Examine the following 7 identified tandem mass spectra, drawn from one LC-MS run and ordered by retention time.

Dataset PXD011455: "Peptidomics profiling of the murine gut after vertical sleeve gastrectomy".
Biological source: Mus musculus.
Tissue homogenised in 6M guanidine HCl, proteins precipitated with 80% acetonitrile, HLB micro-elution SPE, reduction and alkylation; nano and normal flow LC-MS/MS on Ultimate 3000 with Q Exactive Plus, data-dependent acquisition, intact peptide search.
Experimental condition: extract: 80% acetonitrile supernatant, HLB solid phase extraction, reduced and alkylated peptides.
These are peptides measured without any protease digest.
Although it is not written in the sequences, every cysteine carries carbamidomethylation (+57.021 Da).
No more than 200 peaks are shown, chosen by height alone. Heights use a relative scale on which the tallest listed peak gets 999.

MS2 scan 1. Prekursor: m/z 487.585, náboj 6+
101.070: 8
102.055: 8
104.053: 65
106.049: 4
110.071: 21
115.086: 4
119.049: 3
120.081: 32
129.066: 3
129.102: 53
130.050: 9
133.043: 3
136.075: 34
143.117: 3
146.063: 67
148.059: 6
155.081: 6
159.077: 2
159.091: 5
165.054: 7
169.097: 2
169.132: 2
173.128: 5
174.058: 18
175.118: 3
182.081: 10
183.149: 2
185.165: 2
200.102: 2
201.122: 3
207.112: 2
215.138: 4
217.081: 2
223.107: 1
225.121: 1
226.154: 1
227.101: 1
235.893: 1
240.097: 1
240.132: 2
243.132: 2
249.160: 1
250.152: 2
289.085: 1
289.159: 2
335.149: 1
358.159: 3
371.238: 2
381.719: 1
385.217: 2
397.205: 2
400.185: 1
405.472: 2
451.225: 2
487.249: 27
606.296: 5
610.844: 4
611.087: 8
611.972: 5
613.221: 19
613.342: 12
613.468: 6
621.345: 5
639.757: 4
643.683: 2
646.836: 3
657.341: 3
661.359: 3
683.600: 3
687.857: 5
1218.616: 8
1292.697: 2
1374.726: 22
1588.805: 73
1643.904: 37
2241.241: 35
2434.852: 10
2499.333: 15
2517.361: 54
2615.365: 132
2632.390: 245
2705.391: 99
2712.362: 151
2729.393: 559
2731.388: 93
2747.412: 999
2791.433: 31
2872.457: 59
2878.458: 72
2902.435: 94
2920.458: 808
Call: (ac)-MDDFERRRELRRQKREEMRLE
Match probability: 90%
Annotated peaks:
y20+: 2747.412
p+: 2920.458
y20-H2O+: 2729.393
y19+: 2632.390
y19-NH3+: 2615.365
a1+: 146.063
immonium M: 104.053
y18+: 2517.361
y12+: 1643.904
y16+: 2241.241
immonium F: 120.081
y10+: 1374.726
b1+: 174.058
y18-H2O+: 2499.333
y1-H2O+: 130.050
immonium E: 102.055
immonium Q: 101.070
y9+: 1218.616
y1+: 148.059
y14+++: 643.683
y2-H2O+: 243.132
b2+: 289.085

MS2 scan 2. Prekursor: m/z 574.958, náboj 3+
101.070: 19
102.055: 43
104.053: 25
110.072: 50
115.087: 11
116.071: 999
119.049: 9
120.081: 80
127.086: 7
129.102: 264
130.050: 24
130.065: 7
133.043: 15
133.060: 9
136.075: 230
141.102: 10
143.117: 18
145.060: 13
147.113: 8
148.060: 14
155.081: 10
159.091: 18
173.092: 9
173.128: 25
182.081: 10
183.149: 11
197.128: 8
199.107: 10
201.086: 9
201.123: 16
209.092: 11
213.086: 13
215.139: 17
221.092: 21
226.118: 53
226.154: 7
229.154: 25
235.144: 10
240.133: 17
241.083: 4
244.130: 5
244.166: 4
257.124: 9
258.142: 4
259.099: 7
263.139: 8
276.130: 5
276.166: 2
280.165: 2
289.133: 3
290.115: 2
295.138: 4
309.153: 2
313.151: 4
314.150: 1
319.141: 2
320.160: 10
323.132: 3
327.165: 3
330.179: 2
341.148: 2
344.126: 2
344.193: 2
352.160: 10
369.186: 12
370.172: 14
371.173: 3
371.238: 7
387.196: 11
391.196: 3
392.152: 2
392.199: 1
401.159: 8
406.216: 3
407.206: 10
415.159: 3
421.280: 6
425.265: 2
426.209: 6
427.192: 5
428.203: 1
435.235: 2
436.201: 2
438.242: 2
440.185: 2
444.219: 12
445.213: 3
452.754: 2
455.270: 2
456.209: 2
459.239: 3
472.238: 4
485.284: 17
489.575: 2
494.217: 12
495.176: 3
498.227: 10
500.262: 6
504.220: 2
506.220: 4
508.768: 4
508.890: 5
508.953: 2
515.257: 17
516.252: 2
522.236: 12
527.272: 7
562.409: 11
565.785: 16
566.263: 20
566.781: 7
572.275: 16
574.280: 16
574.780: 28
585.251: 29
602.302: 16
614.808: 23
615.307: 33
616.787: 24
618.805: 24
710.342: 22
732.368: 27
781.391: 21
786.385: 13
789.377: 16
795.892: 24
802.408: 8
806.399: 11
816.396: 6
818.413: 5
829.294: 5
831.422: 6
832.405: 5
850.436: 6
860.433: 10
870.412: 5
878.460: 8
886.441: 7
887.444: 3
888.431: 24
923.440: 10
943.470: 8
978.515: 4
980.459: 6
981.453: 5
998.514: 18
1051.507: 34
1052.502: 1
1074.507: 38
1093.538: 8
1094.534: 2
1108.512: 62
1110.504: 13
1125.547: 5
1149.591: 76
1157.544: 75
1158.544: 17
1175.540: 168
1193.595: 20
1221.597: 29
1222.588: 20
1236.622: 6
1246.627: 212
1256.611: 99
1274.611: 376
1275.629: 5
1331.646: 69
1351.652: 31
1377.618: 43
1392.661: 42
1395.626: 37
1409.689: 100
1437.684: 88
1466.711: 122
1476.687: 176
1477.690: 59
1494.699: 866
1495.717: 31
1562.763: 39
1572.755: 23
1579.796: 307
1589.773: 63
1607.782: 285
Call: GSNKGASQRGMTVYGLP
Match probability: 99%
Annotated peaks:
y1+: 116.071
b15+: 1494.699
b13+: 1274.611
a16+: 1579.796
b16+: 1607.782
immonium Y: 136.075
a13+: 1246.627
b15-H2O+: 1476.687
b12+: 1175.540
a15+: 1466.711
a14+: 1409.689
b13-H2O+: 1256.611
b14+: 1437.684
b12-H2O+: 1157.544
b16-H2O+: 1589.773
b15-H2O+ M+1: 1477.690
b11+: 1074.507
b7-NH3+: 585.251
immonium M: 104.053
internal-TV-CO: 173.128
y2+: 229.154
b16-NH3++: 795.892
b14-H2O++: 710.342
internal-YG: 221.092
y15-NH3++: 781.391
immonium Q: 101.070
b12-H2O+ M+1: 1158.544
b6+: 515.257
internal-TV: 201.123
b4-NH3+: 370.172
b2+: 145.060
b5+: 444.219
b4-H2O+: 369.186
b4+: 387.196
internal-VY-CO: 235.144
internal-VYG: 320.160
b6-NH3+: 498.227
internal-VY: 263.139
b10+: 943.470
b9+: 886.441
b3+: 259.099
b5-H2O+: 426.209
b5-NH3+: 427.192
b10++: 472.238
b9+ M+1: 887.444
b4-NH3+ M+1: 371.173
internal-GMT: 290.115
internal-KGAS: 344.193

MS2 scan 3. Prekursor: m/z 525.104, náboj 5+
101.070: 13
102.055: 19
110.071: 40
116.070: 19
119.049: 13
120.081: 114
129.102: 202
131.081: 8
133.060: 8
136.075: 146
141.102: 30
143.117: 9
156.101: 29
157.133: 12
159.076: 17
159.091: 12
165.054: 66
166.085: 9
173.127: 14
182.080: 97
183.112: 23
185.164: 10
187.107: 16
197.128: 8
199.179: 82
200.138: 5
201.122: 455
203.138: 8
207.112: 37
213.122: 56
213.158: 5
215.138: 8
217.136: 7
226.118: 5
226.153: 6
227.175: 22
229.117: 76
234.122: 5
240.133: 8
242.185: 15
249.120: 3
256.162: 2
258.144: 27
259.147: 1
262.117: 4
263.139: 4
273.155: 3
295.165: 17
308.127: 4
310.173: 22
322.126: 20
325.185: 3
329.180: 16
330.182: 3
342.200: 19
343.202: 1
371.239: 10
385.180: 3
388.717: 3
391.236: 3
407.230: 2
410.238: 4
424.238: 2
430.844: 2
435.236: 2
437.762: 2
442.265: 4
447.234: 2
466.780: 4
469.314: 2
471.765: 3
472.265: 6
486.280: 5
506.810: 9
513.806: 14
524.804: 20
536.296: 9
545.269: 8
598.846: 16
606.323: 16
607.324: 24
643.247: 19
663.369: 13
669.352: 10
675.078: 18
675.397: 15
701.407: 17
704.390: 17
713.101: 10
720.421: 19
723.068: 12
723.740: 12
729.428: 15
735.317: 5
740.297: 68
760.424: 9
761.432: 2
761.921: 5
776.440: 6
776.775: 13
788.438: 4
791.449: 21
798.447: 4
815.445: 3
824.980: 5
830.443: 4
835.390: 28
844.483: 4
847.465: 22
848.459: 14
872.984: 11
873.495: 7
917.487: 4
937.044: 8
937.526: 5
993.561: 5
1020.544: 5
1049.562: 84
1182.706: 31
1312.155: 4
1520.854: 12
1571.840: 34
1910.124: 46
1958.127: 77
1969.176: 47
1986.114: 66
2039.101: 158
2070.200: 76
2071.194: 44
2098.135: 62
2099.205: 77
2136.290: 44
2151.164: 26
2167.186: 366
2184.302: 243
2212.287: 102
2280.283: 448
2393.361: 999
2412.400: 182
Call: DIILKNFEKLKKPRGETKGMIY
Match probability: 90%
Annotated peaks:
y20+: 2393.361
a2+: 201.122
y19+: 2280.283
y18+: 2167.186
y17+: 2039.101
immonium Y: 136.075
immonium F: 120.081
y1+: 182.080
internal-II-CO: 199.179
b2+: 229.117
b16+: 1910.124
internal-EK: 258.144
internal-II: 227.175
immonium E: 102.055
b3+: 342.200
y2+: 295.165
y12++: 704.390
internal-LK: 242.185
b20+++ M+1: 776.775
y13+: 1520.854
y18+++: 723.068
internal-EK-H2O: 240.133
internal-KP: 226.153
b20+++: 776.440
y14++: 824.980
internal-NF-CO: 234.122
b7+: 844.483
internal-NF: 262.117
internal-ILKN: 469.314
b3+ M+1: 343.202
internal-EK M+1: 259.147

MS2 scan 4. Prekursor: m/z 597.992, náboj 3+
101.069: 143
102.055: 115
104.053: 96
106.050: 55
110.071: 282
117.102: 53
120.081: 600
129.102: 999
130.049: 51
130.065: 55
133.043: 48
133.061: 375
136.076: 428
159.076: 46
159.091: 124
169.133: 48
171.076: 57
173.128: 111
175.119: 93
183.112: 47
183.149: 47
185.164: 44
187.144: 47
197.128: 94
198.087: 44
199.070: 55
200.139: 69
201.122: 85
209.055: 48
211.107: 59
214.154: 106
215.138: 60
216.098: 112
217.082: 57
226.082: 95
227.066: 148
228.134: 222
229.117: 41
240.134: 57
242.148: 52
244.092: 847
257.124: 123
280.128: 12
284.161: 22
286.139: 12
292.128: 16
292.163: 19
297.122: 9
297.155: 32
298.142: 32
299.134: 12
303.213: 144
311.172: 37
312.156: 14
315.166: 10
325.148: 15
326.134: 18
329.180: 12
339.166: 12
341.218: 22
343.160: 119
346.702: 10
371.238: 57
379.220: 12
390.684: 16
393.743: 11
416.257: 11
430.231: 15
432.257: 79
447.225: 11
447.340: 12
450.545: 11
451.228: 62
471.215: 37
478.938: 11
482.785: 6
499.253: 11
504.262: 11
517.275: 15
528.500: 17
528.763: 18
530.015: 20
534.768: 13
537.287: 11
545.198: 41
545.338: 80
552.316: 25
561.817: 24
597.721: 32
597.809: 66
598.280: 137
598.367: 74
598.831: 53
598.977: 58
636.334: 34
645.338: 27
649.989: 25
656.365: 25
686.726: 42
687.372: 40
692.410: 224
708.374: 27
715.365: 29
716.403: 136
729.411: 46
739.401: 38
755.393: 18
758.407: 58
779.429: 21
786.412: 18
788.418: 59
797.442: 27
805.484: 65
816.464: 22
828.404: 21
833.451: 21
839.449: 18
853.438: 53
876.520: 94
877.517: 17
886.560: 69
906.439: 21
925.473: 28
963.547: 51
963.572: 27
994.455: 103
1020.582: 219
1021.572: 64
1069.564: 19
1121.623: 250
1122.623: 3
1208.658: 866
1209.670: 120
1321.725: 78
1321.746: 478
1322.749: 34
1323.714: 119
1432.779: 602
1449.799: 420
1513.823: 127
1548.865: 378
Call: DQVQISTGSALFIEKR
Match probability: 99%
Annotated peaks:
y11+: 1208.658
b2+: 244.092
y13-NH3+: 1432.779
immonium F: 120.081
y12+: 1321.746
y13+: 1449.799
y14+: 1548.865
y10+: 1121.623
y5+: 692.410
internal-QV: 228.134
y9+: 1020.582
b2-NH3+: 227.066
y2+: 303.213
immonium Q: 101.069
y13-H2O++: 716.403
y11+ M+1: 1209.670
b3+: 343.160
immonium E: 102.055
a2+: 216.098
internal-IS-CO: 173.128
internal-QI-CO: 214.154
b2-H2O+: 226.082
y7+: 876.520
y1+: 175.119
internal-IS: 201.122
y4+: 545.338
y3+: 432.257
internal-QV-CO: 200.139
y6+: 805.484
internal-QI: 242.148
internal-IS-H2O: 183.112
internal-TG: 159.076
internal-QIS-H2O: 311.172
b4+: 471.215
y12+ M+1: 1322.749
y8+: 963.572
y10-H2O++: 552.316
internal-VQI: 341.218
b3-NH3+: 326.134
y7+ M+1: 877.517
b3-H2O+: 325.148
internal-QIST: 430.231
internal-QIS: 329.180
y5++: 346.702
a3+: 315.166
y10+ M+1: 1122.623

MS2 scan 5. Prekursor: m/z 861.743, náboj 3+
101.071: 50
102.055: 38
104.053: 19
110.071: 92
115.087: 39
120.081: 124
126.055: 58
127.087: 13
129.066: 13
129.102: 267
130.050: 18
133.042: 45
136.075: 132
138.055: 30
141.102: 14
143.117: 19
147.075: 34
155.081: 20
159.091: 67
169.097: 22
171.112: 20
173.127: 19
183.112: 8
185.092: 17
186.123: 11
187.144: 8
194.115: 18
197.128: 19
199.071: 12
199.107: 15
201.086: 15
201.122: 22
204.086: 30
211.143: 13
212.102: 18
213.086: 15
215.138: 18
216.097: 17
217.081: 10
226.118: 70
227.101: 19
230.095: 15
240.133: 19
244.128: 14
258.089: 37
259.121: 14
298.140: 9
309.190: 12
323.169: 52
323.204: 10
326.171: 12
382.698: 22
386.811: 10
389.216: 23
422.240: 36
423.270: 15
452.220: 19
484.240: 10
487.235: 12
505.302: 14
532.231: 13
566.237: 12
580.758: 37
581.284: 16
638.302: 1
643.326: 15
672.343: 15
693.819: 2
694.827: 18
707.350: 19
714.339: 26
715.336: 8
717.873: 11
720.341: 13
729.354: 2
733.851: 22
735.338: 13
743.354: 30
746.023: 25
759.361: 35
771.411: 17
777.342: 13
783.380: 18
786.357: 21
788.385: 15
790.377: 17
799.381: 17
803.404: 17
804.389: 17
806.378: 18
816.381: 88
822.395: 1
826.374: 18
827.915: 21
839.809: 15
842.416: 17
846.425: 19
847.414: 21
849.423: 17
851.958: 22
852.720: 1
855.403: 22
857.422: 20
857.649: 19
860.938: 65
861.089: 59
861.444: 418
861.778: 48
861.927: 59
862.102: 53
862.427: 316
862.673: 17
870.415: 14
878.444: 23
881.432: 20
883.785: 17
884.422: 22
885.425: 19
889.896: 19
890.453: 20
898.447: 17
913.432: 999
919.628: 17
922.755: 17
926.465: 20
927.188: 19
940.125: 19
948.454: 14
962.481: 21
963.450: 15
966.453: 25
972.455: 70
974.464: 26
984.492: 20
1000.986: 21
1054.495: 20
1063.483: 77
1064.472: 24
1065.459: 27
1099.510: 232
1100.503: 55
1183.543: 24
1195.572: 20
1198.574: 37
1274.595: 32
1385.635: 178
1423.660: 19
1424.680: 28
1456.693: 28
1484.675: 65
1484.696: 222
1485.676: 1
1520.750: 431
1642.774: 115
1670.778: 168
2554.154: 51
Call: PPPKCPEPCPPQVWPGPCRPVM
Match probability: 90%
Annotated peaks:
y8+: 913.432
y13+: 1520.750
y9+: 1099.510
b13+: 1484.696
b12+: 1385.635
b14+: 1670.778
a14+: 1642.774
y7+: 816.381
b9+: 1063.483
internal-PQ: 226.118
immonium W: 159.091
internal-PPQ: 323.169
immonium Q: 101.071
immonium C(cam): 133.042
immonium E: 102.055
internal-CP: 258.089
y10+: 1198.574
b10++: 580.758
internal-PPQV: 422.240
y6+: 759.361
a13+: 1456.693
b13-H2O++: 733.851
b15++: 884.422
internal-PG: 155.081
internal-PV: 197.128
immonium M: 104.053
internal-PE: 227.101
b8++: 452.220
b7+: 806.378
internal-PE-CO: 199.107
internal-CP-CO: 230.095
b7-H2O+: 788.385
b9++: 532.231
internal-PG-CO: 127.087
internal-PPK: 323.204

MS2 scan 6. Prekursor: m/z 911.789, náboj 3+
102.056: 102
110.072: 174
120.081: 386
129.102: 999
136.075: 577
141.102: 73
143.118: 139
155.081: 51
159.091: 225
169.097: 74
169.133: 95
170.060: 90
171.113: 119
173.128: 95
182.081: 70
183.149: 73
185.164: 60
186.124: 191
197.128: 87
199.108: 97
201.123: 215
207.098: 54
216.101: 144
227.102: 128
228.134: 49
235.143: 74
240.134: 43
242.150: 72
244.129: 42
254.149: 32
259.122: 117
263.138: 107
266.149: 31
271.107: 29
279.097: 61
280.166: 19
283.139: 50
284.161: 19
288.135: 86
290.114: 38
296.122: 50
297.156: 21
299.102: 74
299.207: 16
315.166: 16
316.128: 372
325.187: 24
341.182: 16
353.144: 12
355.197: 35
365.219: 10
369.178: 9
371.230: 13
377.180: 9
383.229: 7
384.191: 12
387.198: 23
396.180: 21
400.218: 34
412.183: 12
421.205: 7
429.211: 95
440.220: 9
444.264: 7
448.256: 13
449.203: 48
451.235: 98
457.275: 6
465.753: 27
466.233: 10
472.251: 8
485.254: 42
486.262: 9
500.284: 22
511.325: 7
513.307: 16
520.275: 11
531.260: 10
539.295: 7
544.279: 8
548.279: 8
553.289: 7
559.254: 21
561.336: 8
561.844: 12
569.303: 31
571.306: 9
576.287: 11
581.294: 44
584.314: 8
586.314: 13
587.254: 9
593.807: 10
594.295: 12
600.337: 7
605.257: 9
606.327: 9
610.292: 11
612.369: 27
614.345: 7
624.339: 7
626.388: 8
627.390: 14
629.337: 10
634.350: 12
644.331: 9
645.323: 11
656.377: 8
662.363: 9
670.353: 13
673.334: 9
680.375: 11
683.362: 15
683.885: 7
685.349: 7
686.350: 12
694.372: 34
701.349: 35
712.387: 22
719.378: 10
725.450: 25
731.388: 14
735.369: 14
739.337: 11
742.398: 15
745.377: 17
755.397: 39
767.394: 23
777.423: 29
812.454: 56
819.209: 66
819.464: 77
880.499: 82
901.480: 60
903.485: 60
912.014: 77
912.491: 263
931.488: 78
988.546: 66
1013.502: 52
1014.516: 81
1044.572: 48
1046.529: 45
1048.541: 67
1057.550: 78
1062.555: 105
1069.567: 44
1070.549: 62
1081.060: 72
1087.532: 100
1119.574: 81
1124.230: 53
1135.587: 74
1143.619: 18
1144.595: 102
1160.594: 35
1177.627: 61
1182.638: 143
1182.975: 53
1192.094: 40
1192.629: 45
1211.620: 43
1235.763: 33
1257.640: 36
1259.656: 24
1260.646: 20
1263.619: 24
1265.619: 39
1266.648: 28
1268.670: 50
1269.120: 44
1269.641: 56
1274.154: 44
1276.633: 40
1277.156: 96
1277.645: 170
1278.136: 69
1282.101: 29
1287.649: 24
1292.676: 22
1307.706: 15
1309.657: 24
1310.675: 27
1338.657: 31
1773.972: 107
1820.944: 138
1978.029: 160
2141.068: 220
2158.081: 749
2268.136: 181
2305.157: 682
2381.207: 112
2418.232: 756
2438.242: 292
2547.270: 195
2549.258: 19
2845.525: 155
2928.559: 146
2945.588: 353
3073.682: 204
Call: WEIFPNTFRCVYVRSAIQLGNY
Match probability: 90%
Annotated peaks:
y20+: 2418.232
y18+: 2158.081
y19+: 2305.157
immonium Y: 136.075
immonium F: 120.081
b2+: 316.128
b20+: 2438.242
immonium W: 159.091
y18-NH3+: 2141.068
y21+: 2547.270
b18+: 2268.136
internal-LG-CO: 143.118
internal-LG: 171.113
b19+: 2381.207
internal-VY: 263.138
immonium E: 102.056
b3+: 429.211
a2+: 288.135
internal-VY-CO: 235.143
internal-IQ: 242.150
y1+: 182.081
b17++: 1070.549
y2-NH3+: 279.097
y2+: 296.122
y4-NH3+: 449.203
y21++: 1274.154
b21++: 1276.633
y21-NH3++: 1265.619
internal-SAIQ: 400.218
y11-NH3+: 1266.648
y12-NH3++: 683.362
y5+: 594.295
y3+: 353.144
b4+: 576.287
y4+: 466.233
b5+: 673.334
internal-IFPN: 472.251

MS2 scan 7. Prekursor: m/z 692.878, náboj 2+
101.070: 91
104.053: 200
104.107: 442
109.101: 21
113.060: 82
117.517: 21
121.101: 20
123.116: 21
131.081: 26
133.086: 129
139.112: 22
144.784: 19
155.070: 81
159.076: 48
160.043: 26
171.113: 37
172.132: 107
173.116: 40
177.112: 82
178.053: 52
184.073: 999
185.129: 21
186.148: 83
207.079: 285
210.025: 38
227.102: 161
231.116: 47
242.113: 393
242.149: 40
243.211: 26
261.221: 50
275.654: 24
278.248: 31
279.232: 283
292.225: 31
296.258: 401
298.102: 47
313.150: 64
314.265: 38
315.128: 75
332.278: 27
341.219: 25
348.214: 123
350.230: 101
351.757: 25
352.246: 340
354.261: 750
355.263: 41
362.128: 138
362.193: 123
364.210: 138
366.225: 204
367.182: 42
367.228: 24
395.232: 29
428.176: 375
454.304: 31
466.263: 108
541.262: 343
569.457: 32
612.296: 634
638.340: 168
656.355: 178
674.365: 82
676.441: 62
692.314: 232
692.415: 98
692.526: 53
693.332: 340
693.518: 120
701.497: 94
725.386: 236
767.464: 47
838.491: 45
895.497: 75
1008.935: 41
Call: (ac)-AQADIALIGLAVMG
Match probability: 99%
Annotated peaks:
b6+: 612.296
b2+: 242.113
b4+: 428.176
b5+: 541.262
y2+: 207.079
b7+: 725.386
immonium M: 104.053
immonium Q: 101.070
internal-QAD: 315.128
b9+: 895.497
b3+: 313.150
internal-GLA: 242.149
internal-GLAV: 341.219